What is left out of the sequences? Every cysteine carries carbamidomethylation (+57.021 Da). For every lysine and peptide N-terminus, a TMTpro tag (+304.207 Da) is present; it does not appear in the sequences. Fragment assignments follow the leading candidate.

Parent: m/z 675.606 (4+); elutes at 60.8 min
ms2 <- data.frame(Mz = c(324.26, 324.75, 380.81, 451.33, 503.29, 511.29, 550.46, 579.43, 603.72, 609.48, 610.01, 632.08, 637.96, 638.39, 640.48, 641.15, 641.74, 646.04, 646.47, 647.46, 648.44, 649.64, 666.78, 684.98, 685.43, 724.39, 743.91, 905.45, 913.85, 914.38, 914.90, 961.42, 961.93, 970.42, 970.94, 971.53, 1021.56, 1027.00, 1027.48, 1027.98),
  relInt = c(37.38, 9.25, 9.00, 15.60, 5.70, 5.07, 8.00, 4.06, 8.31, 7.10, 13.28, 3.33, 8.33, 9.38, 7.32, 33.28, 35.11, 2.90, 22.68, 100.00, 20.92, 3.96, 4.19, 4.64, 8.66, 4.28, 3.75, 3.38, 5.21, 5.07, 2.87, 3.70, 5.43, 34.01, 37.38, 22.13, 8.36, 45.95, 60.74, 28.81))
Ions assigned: 324.26 [y3^2] | 380.81 [y4^2] | 451.33 [y1] | 550.46 [y2] | 610.01 [b14^3] | 641.15 [b3] | 647.46 [y3] | 648.44 [y3 isotope] | 685.43 [b16^3] | 961.42 [b15-H2O^2] | 970.94 [b15^2] | 1027.48 [b16^2]
Peptide candidates:
- HQADTENCVAHN[+0.9840]GSLIPVK | low
- HQADTEN[+0.9840]CVAHNGSLIPVK | very low
These differ only in where the modification sits.
Observed mass: 2698.395 Da

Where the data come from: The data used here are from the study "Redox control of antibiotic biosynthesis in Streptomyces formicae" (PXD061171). The sample derives from Streptomyces formicae. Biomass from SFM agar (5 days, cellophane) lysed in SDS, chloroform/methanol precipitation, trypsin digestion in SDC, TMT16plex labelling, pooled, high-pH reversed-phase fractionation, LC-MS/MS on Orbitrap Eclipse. Experimental condition: material: whole-cell biomass; medium: SFM agar; time: 5 days growth. For digestion, trypsin was used. These are CID spectra acquired on Orbitrap Eclipse. Fragments were measured at unit resolution, so match them within 0.5 m/z.